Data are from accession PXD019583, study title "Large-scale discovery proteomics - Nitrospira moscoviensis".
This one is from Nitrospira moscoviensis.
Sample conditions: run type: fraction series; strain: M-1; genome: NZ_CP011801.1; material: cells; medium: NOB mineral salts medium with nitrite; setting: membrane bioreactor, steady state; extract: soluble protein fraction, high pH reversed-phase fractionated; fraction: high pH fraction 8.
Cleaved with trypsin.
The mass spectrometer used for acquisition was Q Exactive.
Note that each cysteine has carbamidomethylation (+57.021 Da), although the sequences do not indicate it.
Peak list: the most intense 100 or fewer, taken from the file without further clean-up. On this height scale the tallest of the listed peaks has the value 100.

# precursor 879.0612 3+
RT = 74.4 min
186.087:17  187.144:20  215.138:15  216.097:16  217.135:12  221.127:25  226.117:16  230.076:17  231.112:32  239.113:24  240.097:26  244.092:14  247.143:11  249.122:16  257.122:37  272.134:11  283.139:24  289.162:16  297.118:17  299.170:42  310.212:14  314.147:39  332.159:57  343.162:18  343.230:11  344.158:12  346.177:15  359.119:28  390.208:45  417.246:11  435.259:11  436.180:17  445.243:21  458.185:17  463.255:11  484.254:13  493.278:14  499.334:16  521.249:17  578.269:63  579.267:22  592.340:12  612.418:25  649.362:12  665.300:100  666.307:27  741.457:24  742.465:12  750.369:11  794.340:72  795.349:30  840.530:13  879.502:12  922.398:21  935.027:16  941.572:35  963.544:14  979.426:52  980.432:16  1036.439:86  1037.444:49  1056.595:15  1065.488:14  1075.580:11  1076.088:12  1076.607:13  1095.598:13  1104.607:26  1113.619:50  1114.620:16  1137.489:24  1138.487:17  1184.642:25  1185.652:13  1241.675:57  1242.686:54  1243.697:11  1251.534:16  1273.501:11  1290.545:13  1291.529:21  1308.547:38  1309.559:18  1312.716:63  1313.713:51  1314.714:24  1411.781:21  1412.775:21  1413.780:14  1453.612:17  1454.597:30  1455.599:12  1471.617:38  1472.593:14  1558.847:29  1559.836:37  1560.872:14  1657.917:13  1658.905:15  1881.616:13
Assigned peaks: {"289.162": "y2", "390.208": "y3", "521.249": "y4", "578.269": "y5", "665.300": "y6", "794.340": "y7", "922.398": "y8", "979.426": "y9", "1036.439": "y10", "1137.489": "y11", "1251.534": "y12", "1308.547": "y13", "1471.617": "y14", "249.122": "b2", "463.255": "b4", "1065.488": "b9", "272.134": "y2-NH3", "1290.545": "y13-H2O", "1291.529": "y13-NH3", "1453.612": "y14-H2O", "1454.597": "y14-NH3", "231.112": "b2-H2O", "332.159": "b3-H2O", "445.243": "b4-H2O", "221.127": "a2", "435.259": "a4", "186.087": "internal GQ", "187.144": "internal TI-CO", "215.138": "internal TI", "216.097": "internal NT", "230.076": "internal DN", "244.092": "internal NE", "343.162": "internal LDN", "346.177": "internal TIM", "359.119": "internal DNE", "436.180": "internal YGNT", "458.185": "internal DNEV", "579.267": "y5 M+1", "666.307": "y6 M+1", "795.349": "y7 M+1", "980.432": "y9 M+1", "1037.444": "y10 M+1", "1138.487": "y11 M+1", "1309.559": "y13 M+1", "1455.599": "y14-NH3 M+1"}
First choice: FTTIMLDNEVYGNTGGQESGMTNR
Confidence: very high
Lower-ranked matches: none in contention
Theoretical neutral mass: 2634.1690 Da
Explained intensity: 51%
Cleavages seen: 16 of 23
Source protein: 2-oxoacid:ferredoxin oxidoreductase, beta subunit (forB, A0A0K2G8D4)
Position in protein: 150-173
Protein's organism: Nitrospira moscoviensis
Stretches of unproven order: F1-T2, T3-I4, M5-E9, N23-R24
Likely co-fragmented peptide: AVQQGPQGPIVFVAGAGDTVEIRPVK (3+, m/z 878.48): b3 299.170, y3 343.230, y4 499.334, y5 612.418, y6 741.457, y7 840.530, y8 941.572, y9 1056.595, b11 1075.580, y10 1113.619, y12 1241.675, y13 1312.716, y14 1411.781, y15 1558.847, y16 1657.917